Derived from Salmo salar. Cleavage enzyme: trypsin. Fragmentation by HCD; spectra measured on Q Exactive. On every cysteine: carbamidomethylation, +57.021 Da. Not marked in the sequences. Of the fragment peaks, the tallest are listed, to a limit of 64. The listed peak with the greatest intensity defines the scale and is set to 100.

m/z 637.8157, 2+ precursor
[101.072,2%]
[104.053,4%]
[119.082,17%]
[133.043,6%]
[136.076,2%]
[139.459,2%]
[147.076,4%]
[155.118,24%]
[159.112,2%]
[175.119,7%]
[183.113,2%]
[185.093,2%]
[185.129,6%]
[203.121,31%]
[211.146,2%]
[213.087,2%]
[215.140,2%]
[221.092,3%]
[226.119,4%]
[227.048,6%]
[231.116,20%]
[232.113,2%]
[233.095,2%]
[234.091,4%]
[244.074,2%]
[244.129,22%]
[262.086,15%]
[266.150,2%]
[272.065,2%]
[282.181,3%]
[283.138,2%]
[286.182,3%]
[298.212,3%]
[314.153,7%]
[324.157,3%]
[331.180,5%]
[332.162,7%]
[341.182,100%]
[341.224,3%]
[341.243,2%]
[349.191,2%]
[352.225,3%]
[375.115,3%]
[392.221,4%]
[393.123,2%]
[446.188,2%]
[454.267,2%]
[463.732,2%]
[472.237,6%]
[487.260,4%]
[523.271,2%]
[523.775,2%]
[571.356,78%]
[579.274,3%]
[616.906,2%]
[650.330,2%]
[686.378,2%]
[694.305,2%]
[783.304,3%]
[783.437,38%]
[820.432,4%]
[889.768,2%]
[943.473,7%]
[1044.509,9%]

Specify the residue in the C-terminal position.
Residue: arginine (R).

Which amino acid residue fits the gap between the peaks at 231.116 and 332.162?
Gap: 101.046 | Match: threonine (T) | Residue mass: 101.048

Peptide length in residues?
The peptide has 11 residues.

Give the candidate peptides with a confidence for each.
#1 VMTCPDPSVLR	0.99

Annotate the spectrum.
mz,ion
104.053,imm(M)
133.043,imm(C(cam))
175.119,y1
185.093,int PS
203.121,a2
213.087,int PD
231.116,b2
233.095,int MT
234.091,int TC-CO
244.074,int TC-H2O
262.086,int TC
286.182,y5^2+
314.153,b3-H2O
332.162,b3
392.221,y7^2+
472.237,y8^2+
571.356,y5
579.274,y10-H2O^2+
686.378,y6
783.437,y7
943.473,y8
1044.509,y9

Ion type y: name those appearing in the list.
y1, y5, y6, y7, y8 and y9.

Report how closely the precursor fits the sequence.
The calculated m/z equals 637.8152; accordingly, the error equals +0.8 ppm.

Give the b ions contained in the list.
b2 and b3.